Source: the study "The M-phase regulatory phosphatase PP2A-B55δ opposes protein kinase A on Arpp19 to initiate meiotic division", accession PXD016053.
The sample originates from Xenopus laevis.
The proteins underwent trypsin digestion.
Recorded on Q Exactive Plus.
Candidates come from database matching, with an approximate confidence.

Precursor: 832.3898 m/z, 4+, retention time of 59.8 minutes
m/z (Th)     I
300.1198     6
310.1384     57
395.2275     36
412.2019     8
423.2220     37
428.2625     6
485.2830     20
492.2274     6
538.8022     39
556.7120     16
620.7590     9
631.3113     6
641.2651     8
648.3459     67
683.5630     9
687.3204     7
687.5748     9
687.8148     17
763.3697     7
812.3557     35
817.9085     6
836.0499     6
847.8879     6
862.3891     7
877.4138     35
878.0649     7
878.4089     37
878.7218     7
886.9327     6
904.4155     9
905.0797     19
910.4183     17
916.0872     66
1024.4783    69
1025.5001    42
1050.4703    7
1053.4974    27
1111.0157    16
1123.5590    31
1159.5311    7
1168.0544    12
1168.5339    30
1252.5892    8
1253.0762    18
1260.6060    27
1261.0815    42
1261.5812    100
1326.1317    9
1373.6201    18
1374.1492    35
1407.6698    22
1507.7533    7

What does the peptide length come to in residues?
Its length is 29 residues.

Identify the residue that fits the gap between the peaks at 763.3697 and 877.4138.
The peaks are 114.0441 apart, matching asparagine (N) with residue mass 114.0429.

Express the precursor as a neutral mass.
Computed: 3325.530 Da. Method: (m/z − 1.00728) × 4.

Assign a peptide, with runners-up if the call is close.
ASPDPIPQWNDGNYHQVFHVFNDYGPGVR
Confidence in the match: 0.99

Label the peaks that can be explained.
int. SPD (300.1198), int. PDP (310.1384), int. PDPI (423.2220), y4 (428.2625), y5 (485.2830), y6-17 (631.3113), int. PQWND (641.2651), y6 (648.3459), y7 (763.3697), y14(2+) (817.9085), y8 (877.4138), y23(3+) (916.0872), y9 (1024.4783), y18(2+) (1053.4974), y19(2+) (1111.0157), y10 (1123.5590), y20-17(2+) (1159.5311), y20(2+) (1168.0544), y11 (1260.6060), y21(2+) (1261.0815), y21(2+)+i (1261.5812), y23(2+) (1373.6201), y12 (1407.6698)